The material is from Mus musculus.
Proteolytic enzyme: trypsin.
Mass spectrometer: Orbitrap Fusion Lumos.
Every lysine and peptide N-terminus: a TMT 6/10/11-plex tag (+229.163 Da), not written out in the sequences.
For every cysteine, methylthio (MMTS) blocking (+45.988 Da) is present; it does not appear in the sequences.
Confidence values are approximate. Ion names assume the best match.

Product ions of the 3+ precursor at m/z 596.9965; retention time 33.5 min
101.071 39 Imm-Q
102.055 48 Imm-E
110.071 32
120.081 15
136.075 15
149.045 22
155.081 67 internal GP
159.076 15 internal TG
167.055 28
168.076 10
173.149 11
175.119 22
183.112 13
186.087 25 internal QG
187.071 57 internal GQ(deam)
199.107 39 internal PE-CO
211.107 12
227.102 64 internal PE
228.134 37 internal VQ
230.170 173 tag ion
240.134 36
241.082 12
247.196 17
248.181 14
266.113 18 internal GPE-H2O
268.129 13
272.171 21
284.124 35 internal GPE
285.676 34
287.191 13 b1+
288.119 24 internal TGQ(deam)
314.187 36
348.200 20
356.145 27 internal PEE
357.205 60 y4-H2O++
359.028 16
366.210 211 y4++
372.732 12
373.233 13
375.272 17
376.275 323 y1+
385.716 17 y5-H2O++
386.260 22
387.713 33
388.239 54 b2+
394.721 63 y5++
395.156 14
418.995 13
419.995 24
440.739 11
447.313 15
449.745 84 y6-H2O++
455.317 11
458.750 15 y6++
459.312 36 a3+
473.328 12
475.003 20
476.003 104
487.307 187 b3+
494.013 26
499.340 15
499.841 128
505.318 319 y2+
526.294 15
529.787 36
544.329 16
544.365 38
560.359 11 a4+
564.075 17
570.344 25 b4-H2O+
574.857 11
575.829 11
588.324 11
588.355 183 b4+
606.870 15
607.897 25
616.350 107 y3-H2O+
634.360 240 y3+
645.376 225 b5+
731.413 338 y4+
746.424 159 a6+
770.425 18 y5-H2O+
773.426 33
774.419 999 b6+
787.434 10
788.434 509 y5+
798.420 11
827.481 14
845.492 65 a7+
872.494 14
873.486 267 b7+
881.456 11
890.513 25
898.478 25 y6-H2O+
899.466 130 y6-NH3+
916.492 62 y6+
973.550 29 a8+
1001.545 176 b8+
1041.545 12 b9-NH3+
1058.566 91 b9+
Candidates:
1) GTVTGQ(deam)VQGPEEK: 0.99
PTMs: deamidation on Q6 | Calculated monoisotopic mass: 1787.9671 Da | Share of listed intensity explained: 83% | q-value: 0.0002 | From protein: Acylphosphatase-2 (Acyp2, P56375) | Protein positions: 53-65 | Measured neutral mass: 1787.968 Da | Stretches of unproven order: none